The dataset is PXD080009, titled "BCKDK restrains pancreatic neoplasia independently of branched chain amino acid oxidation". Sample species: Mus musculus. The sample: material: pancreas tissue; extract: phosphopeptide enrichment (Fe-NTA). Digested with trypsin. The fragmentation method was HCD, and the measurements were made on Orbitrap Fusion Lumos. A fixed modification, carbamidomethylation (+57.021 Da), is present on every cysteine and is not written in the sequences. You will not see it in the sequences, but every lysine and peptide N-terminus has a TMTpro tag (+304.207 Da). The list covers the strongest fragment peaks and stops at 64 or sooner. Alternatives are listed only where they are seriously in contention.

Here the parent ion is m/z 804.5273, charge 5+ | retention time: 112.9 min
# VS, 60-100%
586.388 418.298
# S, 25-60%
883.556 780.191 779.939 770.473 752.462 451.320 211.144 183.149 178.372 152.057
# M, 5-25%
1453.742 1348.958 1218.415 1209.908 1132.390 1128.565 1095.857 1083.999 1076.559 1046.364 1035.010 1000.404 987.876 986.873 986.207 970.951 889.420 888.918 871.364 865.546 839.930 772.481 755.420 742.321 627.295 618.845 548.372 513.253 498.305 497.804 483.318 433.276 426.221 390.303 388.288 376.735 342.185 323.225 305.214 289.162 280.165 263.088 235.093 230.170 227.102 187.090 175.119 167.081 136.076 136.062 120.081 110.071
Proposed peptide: PAPS[Phospho]LPLMMEGNGNGHEHCSDCENEEDNSHNR
Match confidence: 60%
Other possibilities: PAPSLPLMMEGNGNGHEHCS[Phospho]DCENEEDNSHNR (25%); anything else (15%)
Protein match: Glycylpeptide N-tetradecanoyltransferase 1 (Nmt1, O70310)
Position in protein: 12-43
Taxon: Mus musculus
Peak annotations for the leading candidate: 752.462: b5-H3PO4 | 627.295: y5 | 871.364: y7 | 305.214: cleaved tag | 742.321: y6 | 175.119: y1 | 513.253: y4 | 289.162: y2 | 1000.404: y8 | 110.071: H immonium | 426.221: y3